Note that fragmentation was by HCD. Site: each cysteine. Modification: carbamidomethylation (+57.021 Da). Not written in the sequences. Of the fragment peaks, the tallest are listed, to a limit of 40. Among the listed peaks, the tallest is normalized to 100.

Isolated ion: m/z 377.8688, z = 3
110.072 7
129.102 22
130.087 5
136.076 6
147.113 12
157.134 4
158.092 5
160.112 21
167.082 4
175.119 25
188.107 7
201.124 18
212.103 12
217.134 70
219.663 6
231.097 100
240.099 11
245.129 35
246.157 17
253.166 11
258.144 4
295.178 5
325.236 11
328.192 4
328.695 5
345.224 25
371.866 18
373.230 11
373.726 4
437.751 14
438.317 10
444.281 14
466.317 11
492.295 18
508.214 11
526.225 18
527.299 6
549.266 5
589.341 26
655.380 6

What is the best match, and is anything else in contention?
QEERPFVAR, firm

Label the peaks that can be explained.
158.092 → y1-17
175.119 → y1
240.099 → b2-18
246.157 → y2
295.178 → y5^2
328.192 → y3-17
345.224 → y3
371.866 → precursor-18^3
373.230 → y6^2
437.751 → y7^2
492.295 → y4
526.225 → b4-17
589.341 → y5